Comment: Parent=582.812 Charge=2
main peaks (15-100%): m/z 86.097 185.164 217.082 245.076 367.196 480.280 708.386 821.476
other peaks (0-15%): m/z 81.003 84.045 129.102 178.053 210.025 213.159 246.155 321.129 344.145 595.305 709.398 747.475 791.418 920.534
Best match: DEVLLDIGYK (high)
PTMs: none; Molecular formula: C53H85N11O18; Calculated monoisotopic mass: 1163.6074 Da; Measured neutral mass: 1163.609 Da
Fragment matches:
y3 367.196
y4 480.280
y5 595.305
y6 708.386
y7 821.476
y8 920.534
b2 245.076
b3 344.145
y1-H2O 129.102
a2 217.082
int VL-CO 185.164
int VL 213.159
immonium E-H2O 84.045
immonium L/I 86.097

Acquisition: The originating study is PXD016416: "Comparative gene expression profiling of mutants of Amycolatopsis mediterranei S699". The sample was obtained from Amycolatopsis mediterranei S699. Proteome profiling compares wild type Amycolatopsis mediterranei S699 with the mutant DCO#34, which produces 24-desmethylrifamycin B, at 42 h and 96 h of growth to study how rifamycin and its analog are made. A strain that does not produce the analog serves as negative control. Sample details: material: cells. Enzymatic digestion was performed using trypsin. Instrument used: Q Exactive.